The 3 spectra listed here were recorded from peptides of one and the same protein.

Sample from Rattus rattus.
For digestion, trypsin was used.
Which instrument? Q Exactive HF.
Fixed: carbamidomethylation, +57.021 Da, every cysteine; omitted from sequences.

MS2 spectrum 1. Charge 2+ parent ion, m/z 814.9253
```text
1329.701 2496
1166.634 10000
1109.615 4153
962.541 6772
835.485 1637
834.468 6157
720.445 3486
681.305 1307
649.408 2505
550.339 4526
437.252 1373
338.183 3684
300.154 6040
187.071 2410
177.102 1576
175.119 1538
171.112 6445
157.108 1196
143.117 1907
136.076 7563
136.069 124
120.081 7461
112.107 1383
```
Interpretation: LGEYGFQNAVLVRY (almost certain, 99%)
Marked peaks:
* 338.18 = y2
* 437.25 = y3
* 550.34 = y4
* 649.41 = y5
* 720.45 = y6
* 834.47 = y7
* 962.54 = y8
* 1109.62 = y9
* 1166.63 = y10
* 1329.70 = y11
* 171.11 = b2
* 300.15 = b3
* 143.12 = a2
* 187.07 = int(GE)
* 120.08 = immonium F
* 136.08 = immonium Y

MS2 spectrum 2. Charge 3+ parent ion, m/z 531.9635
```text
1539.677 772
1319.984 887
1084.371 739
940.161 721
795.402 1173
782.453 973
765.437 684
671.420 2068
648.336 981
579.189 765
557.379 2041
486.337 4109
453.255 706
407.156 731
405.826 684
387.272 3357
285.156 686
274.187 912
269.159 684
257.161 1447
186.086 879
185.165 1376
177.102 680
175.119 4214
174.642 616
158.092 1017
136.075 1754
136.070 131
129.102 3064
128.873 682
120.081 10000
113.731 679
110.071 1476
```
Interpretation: KLGEYGFQNAVLVR (almost certain, 99%)
Marked peaks:
* 175.12 = y1
* 274.19 = y2
* 387.27 = y3
* 486.34 = y4
* 557.38 = y5
* 671.42 = y6
* 648.34 = b6
* 795.40 = b7
* 158.09 = y1-NH3
* 257.16 = y2-NH3
* 782.45 = y7-NH3
* 186.09 = int(NA)
* 285.16 = int(NAV)
* 407.16 = int(GEYG)
* 120.08 = immonium F
* 136.08 = immonium Y

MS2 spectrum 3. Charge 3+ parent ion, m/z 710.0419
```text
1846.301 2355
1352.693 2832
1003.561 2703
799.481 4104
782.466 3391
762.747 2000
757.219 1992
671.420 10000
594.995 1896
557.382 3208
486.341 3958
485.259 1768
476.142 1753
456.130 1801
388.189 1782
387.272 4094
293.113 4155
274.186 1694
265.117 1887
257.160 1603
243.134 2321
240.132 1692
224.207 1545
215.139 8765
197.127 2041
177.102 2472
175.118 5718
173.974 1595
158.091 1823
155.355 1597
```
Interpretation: ELYEKLGEYGFQNAVLVR (almost certain, 99%)
Marked peaks:
* 175.12 = y1
* 274.19 = y2
* 387.27 = y3
* 486.34 = y4
* 557.38 = y5
* 671.42 = y6
* 799.48 = y7
* 1003.56 = y9
* 1352.69 = y12
* 243.13 = b2
* 158.09 = y1-NH3
* 257.16 = y2-NH3
* 782.47 = y7-NH3
* 388.19 = b3-H2O
* 215.14 = a2
* 265.12 = int(YE-CO)
* 293.11 = int(YE)

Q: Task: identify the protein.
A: Albumin (Alb, P02770, Rattus norvegicus).

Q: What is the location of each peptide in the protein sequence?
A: ELYEKLGEYGFQNAVLVR (417-434), KLGEYGFQNAVLVR (421-434), LGEYGFQNAVLVRY (422-435).

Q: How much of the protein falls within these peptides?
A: The coverage comes to 19 of 608 residues, or 3%.